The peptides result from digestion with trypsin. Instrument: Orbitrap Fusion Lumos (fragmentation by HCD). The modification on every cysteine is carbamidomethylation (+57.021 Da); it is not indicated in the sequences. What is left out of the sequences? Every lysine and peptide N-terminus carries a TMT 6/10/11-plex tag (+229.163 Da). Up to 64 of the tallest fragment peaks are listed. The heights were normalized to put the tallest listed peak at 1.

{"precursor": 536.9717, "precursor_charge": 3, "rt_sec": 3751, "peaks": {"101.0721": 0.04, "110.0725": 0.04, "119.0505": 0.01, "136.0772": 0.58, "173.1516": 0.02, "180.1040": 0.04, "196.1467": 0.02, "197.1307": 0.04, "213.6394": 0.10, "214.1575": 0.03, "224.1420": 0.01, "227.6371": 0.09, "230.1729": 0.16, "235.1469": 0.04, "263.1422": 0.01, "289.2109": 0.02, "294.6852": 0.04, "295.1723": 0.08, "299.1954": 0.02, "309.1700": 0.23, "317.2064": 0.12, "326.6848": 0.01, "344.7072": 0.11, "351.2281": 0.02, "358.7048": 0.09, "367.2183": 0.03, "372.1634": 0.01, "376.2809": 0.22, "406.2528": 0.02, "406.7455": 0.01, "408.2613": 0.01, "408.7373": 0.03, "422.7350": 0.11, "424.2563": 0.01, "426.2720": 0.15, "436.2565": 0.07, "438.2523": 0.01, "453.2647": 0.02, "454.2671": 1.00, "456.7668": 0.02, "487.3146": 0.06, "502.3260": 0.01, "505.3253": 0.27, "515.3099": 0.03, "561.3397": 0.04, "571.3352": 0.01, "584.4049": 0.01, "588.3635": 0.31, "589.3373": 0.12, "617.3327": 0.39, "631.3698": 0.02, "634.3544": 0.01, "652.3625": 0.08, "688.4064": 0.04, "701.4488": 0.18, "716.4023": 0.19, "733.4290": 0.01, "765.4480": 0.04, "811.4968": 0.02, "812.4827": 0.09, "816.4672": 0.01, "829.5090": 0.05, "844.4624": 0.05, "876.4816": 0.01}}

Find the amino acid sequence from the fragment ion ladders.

Precursor record: m/z 536.9717 | charge 3+ | neutral mass 1607.893 Da.

y ions, from the C-terminus, starting at water plus a proton (19.018):
y1 376.2809: +357.2631 = K(+229.16)
y2 505.3253: +129.0444 = E
y3 652.3625: +147.0372 = M(+15.99)
y4 765.4480: +113.0855 = L/I
Remaining mass between the last y ion and MH+: 843.45 = a stretch of undetermined residues

b ions in order from the N-terminus, measured from a proton (1.007):
b1 317.2064: +316.1991 = S with the terminal +229.16
b2 454.2671: +137.0607 = H
b3 617.3327: +163.0656 = Y
b4 716.4023: +99.0696 = V
b5 844.4624: +128.0601 = Q

The match is SHYVQLM[Oxidation]EK (calculated mass 1607.875 Da). Telling L from I takes more than these masses.

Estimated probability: 99%
Peak annotations: 101.07: Q immonium; 110.07: H immonium; 136.08: Y immonium; 227.64: b2++; 230.17: tag ion; 235.15: int. YV-CO; 263.14: int. YV; 289.21: a1; 294.69: y3-CH4SO++; 309.17: b3++; 317.21: b1; 326.68: y3++; 358.70: b4++; 376.28: y1; 422.74: b5++; 426.27: a2; 436.26: b2-H2O; 438.25: y5-H2O++; 454.27: b2; 487.31: y2-H2O; 505.33: y2; 588.36: y3-CH4SO; 589.34: a3; 617.33: b3; 634.35: y3-H2O; 652.36: y3; 688.41: a4; 701.45: y4-CH4SO; 716.40: b4; 765.45: y4; 816.47: a5; 829.51: y5-CH4SO; 844.46: b5; 876.48: y5-NH3